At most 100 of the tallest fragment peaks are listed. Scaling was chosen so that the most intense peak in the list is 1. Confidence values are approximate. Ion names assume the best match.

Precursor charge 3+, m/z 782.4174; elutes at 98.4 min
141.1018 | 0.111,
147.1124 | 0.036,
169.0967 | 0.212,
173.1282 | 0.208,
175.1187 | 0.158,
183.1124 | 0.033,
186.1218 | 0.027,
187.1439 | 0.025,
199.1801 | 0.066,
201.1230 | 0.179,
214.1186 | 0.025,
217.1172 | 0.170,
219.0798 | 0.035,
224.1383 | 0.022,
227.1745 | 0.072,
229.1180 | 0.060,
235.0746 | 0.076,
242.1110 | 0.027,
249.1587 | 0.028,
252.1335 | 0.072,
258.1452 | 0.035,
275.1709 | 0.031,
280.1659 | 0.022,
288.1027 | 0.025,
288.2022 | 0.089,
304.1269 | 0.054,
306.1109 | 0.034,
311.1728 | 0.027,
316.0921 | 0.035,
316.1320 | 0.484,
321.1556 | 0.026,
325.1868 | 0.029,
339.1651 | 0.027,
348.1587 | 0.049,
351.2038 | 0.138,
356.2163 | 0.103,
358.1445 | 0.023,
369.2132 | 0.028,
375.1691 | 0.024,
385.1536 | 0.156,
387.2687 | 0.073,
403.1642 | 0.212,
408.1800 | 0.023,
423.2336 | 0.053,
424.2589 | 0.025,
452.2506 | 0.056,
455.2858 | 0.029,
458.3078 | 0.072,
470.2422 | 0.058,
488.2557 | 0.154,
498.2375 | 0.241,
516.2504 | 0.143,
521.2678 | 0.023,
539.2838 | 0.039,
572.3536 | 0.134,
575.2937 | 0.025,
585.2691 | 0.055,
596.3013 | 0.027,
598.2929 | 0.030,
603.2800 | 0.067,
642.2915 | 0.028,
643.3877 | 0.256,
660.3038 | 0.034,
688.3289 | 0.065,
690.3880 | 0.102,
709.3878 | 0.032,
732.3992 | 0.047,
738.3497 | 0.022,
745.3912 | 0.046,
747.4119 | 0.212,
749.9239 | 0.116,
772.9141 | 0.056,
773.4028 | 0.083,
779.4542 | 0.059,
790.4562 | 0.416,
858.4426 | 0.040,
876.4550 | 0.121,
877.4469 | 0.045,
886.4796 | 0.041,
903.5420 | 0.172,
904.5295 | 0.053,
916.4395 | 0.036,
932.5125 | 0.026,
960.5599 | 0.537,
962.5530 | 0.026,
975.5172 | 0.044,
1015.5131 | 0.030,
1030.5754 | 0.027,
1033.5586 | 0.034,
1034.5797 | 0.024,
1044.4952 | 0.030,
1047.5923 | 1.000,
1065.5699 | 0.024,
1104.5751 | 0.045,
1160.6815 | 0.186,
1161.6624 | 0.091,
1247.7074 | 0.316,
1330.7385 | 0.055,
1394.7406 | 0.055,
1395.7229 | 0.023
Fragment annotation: 175.1187 [y1 +R], 423.2336 [y3 +TF], 690.3880 [y6 +PAV], 747.4119 [y7 +G], 876.4550 [y8 +E], 975.5172 [y9 +V], 1104.5751 [y10 +E], 227.1745 [b2 +LL], 356.2163 [b3 +E], 455.2858 [b4 +V], 779.4542 [b8], 858.4426 [y8-18], 199.1801 [a2]
Sequence: LLEVPAGVFTDVEVEGPAVTFR
Match confidence: fairly confident, 90%
PTMs: none
Formula: C108H169N25O33
Calculated mass: 2344.2315 Da
Precursor mass error: -0.5 ppm
Share of listed intensity explained: 12%
Bonds covered: 11 of 21
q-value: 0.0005
Protein: Protein tyrosine phosphatase receptor type N2 (PTPRN2, F1MDF8)
Protein positions: 519-540
Order not fixed by the main ion series: P5-V8, F9-V12, P17-V19, T20-F21

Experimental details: Source species: Bos taurus. Experimental condition: material: anterior pituitary; treatment: high plane of nutrition; time: 21 weeks of age. Digested with trypsin. Instrument = Q Exactive HF; fragmentation = HCD.